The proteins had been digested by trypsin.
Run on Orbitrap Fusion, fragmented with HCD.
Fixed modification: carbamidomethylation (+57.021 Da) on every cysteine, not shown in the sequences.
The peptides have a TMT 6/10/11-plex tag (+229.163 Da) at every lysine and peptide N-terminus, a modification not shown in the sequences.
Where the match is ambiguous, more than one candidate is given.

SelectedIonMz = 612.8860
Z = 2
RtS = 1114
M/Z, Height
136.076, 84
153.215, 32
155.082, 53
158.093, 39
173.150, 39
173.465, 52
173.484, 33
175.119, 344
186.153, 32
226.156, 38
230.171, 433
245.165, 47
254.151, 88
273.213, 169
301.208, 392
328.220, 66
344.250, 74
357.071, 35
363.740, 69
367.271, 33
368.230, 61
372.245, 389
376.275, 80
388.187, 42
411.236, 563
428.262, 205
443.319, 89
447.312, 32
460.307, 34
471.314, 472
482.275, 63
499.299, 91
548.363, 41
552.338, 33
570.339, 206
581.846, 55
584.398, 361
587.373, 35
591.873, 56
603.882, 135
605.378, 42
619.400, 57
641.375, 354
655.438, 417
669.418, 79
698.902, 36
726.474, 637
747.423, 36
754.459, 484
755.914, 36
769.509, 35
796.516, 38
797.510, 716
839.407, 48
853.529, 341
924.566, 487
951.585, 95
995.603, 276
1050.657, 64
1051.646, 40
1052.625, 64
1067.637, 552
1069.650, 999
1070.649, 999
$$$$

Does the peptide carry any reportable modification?
No modification to report.

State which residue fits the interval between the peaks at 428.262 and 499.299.
Gap 71.037: alanine (A), residue mass 71.037.

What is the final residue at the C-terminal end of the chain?
R, arginine.

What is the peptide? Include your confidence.
1) AAVLAAAPGVR (confident)

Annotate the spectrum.
155.082 internal PG
158.093 y1-NH3
175.119 y1
230.171 tag ion
254.151 internal PGV
273.213 a1
301.208 b1
344.250 a2
372.245 b2
411.236 y4-NH3
428.262 y4
443.319 a3
471.314 b3
482.275 y5-NH3
499.299 y5
570.339 y6
584.398 b4
603.882 p-H2O++
641.375 y7
655.438 b5
726.474 b6
754.459 y8
797.510 b7
853.529 y9
924.566 y10
951.585 b9
1050.657 b10

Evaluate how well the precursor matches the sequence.
theoretical_mz=612.8849; error=+1.8 ppm.

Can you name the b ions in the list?
b1, b2, b3, b4, b5, b6, b7, b9 and b10.